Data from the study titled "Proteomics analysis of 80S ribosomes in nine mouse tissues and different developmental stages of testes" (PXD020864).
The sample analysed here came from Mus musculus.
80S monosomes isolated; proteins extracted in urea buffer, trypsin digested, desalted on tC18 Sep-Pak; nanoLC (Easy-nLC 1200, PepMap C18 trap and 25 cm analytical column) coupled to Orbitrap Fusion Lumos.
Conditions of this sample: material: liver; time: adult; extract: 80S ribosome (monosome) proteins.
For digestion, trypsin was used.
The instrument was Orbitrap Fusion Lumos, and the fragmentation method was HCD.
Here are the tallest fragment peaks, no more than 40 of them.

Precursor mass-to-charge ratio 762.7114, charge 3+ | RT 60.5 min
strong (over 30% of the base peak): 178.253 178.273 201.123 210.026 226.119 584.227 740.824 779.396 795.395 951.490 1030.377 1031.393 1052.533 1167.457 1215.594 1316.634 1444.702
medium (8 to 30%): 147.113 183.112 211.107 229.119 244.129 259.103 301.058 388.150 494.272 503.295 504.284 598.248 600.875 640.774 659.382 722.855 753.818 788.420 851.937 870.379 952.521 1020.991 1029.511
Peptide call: EVSGNELIQTYTYEGVEAKR
Chance of being right: 99%
PTMs: none; Chemical formula: C99H156N26O36; Theoretical neutral mass: 2285.1176 Da; Precursor mass error: -2.3 ppm; Intensity explained: 45%; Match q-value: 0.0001; Taxon: Mus musculus; Order taken from the database: E1-V2, S3-L7, G15-V16, E17-R20
Identified fragments: y4 = 503.295, y6 +GV = 659.382, y7 +E = 788.420, y8 +Y = 951.490, y9 +T = 1052.533, y10 +Y = 1215.594, y11 +T = 1316.634, y12 +Q = 1444.702, y12^2 = 722.855, y13^2 +I = 779.396, y18^2 = 1029.511, b2 +EV = 229.119, y18-17^2 = 1020.991, b2-18 = 211.107, b6-18 = 598.248, a2 = 201.123, internal-VSG-18 = 226.119, internal-VSG = 244.129, internal-SGN = 259.103